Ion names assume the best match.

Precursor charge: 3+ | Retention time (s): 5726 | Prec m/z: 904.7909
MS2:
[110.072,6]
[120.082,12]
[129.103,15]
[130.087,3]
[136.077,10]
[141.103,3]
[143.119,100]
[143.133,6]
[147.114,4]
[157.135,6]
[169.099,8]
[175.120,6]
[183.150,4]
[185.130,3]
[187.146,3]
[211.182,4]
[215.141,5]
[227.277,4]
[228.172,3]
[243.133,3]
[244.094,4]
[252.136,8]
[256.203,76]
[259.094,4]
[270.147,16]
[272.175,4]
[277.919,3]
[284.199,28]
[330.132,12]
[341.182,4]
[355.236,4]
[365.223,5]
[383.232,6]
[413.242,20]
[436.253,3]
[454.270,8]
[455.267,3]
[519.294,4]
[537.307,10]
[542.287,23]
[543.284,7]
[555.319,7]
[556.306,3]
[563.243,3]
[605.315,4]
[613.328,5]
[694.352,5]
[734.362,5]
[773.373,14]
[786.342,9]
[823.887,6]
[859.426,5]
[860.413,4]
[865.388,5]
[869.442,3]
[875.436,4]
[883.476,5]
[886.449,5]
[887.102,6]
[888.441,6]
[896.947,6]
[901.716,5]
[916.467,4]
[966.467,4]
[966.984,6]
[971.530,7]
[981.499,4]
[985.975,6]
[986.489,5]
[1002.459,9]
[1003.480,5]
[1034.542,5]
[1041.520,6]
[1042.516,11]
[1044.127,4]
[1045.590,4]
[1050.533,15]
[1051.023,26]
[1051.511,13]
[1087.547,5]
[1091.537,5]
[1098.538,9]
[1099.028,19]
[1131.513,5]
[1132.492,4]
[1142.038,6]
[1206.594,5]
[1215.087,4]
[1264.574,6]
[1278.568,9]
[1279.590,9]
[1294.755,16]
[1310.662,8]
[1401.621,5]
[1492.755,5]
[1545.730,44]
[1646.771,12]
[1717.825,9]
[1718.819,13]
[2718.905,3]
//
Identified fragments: 147.114 y_1 +K, 605.315 y_5, 734.362 y_6 +E, 865.388 y_7 +M, 1002.459 y_8 +H, 1131.513 y_9 +E, 1278.568 y_10 +F, 1545.730 y_13 +PAV, 773.373 y_13++, 1646.771 y_14 +T, 823.887 y_14++, 1717.825 y_15 +A, 859.426 y_15++, 966.467 y_17++ +TI, 1050.533 y_19++ +PA, 1215.087 y_22++ +EEA, 284.199 b_2 +[+57.0215]-II, 413.242 b_3 +E, 542.287 b_4 +E, 613.328 b_5 +A, 129.103 y_1-H2O, 130.087 y_1-NH3, 228.172 y_2-H2O, 1041.520 y_19-H2O++, 1142.038 y_21-NH3++, 1206.594 y_22-NH3++, 143.119 a_1, 256.203 a_2, 141.103 int(AP-CO), 157.135 int(IA-CO), 169.099 int(AP), 185.130 int(IA), 187.146 int(TI-CO), 215.141 int(TI), 252.136 int(PAT-H2O), 259.094 int(EE), 270.147 int(PAT), 330.132 int(EEA), 341.182 int(APAT), 383.232 int(PATI), 454.270 int(PATIA), 555.319 int(PATIAT), 110.072 immonium H, 120.082 immonium F, 1718.819 y_15 isotope
Possible sequences:
- [+57.0215]-IIEEAPATIATPAVFEHMEQC[+57.0215]AVK: 70%
Precursor neutral mass: 2711.351 Da

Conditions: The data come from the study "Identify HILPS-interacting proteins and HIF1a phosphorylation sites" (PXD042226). The sample is from Homo sapiens. Sample details: material: RNA pull-down eluate; treatment: bait: biotinylated sense HILPS RNA. Protein digestion was performed with trypsin. Fragmentation by HCD; spectra measured on Q Exactive.